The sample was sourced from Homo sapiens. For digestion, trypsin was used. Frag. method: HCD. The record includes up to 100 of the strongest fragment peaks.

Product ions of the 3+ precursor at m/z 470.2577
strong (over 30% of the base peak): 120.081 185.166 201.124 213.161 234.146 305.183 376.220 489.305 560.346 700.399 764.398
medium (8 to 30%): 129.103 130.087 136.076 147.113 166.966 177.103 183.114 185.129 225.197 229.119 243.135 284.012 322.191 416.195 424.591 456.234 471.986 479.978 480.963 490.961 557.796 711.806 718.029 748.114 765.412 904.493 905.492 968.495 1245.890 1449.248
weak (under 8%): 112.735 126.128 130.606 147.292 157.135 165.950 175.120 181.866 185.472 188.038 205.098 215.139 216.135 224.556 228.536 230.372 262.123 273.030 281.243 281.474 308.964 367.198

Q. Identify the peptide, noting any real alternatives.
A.
1) VLEVGFGM(+15.99)AIAASK - 99%

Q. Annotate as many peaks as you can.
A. 147.113 [y1], 234.146 [y2], 305.183 [y3], 376.220 [y4], 489.305 [y5], 560.346 [y6], 764.398 [y8], 456.234 [y9++], 968.495 [y10], 213.161 [b2], 129.103 [y1-H2O], 130.087 [y1-NH3], 216.135 [y2-H2O], 700.399 [y8-CH4SO], 904.493 [y10-CH4SO], 185.166 [a2], 157.135 [internal AI-CO], 177.103 [internal GF-CO], 185.129 [internal AI], 201.124 [internal EV-CO], 205.098 [internal GF], 215.139 [internal LE-CO], 229.119 [internal EV], 243.135 [internal LE], 120.081 [imm. F]

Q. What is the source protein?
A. Guanidinoacetate N-methyltransferase (GAMT, Q14353), residues 64 to 77.

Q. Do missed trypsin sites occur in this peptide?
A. No, none.

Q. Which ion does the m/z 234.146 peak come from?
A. m/z 234.146 = y2; the last 2 residues (SK), charge 1+.

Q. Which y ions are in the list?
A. y1, y2, y3, y4, y5, y6, y8, y9 and y10.